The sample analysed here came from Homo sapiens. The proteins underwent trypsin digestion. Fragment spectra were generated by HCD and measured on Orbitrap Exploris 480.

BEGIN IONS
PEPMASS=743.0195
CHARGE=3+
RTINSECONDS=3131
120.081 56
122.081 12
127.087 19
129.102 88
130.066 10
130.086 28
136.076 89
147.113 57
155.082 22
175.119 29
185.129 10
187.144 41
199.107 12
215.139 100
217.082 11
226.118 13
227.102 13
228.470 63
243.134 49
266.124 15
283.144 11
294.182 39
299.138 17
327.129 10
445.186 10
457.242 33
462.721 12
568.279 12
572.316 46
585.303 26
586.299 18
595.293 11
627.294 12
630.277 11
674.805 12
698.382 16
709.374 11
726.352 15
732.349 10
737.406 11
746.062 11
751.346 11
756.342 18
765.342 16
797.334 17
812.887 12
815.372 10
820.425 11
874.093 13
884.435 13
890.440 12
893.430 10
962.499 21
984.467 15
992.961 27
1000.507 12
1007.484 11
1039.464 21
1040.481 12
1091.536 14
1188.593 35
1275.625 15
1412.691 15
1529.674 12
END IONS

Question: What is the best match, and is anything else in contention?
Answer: LESGYHQHSPETYIQYFK
Match probability: 99%

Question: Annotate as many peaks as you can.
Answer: 215.139 [a2], 136.076 [immonium Y], 129.102 [y1-18], 147.113 [y1], 120.081 [immonium F], 243.134 [b2], 294.182 [y2], 1188.593 [y9], 457.242 [y3], 130.086 [y1-17], 992.961 [y16^2], 585.303 [y4], 1039.464 [b9], 962.499 [y7], 756.342 [b13-18^2], 586.299 [y9-17^2], 698.382 [y5], 765.342 [b13^2], 1412.691 [y11], 266.124 [int(HQ)], 1275.625 [y10], 984.467 [y16-17^2], 1091.536 [y8], 227.102 [int(PE)], 199.107 [int(PE-28)], 1529.674 [b13], 568.279 [y4-17], 674.805 [b12-18^2], 812.887 [b14-18^2], 217.082 [int(ES)], 445.186 [int(SGYH)], 815.372 [b7]

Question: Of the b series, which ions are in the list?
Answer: b2, b7, b9 and b13.

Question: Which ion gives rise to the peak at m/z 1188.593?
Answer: m/z 1188.593 is due to y9, that is, the last 9 residues (PETYIQYFK), charge 1+.

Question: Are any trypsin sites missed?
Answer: The peptide contains none.

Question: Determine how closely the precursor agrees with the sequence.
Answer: Since the calculated m/z is 743.0200, the error works out to -0.7 ppm.